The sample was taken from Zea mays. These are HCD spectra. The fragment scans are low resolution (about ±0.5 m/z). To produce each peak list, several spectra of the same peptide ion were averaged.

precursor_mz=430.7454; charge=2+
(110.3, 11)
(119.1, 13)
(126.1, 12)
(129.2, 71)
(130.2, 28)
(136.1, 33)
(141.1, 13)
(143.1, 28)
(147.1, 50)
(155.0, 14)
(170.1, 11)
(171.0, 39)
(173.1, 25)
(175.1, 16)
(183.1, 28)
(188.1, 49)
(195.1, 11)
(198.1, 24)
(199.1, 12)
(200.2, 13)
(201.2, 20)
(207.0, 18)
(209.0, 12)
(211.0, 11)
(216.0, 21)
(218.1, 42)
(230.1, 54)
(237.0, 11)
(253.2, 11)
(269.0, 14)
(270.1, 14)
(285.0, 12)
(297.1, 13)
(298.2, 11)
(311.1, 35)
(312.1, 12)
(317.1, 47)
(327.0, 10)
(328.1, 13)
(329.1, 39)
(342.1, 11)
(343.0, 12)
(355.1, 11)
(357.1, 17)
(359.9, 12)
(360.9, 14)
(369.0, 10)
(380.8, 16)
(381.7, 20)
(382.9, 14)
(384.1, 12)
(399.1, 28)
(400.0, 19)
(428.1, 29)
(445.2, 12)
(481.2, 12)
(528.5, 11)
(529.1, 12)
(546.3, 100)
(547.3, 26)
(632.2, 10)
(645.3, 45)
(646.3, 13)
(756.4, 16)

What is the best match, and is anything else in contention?
NTVTQVAK [99%]

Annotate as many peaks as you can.
y5	546.3
y1	147.1
a2	188.1
y3	317.1
y6	645.3
y2	218.1
y5 iso1	547.3
b2-H2O	198.1
b2	216.0
y6 iso1	646.3
b3-H2O	297.1
y4	445.2

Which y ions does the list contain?
y1, y2, y3, y4, y5 and y6.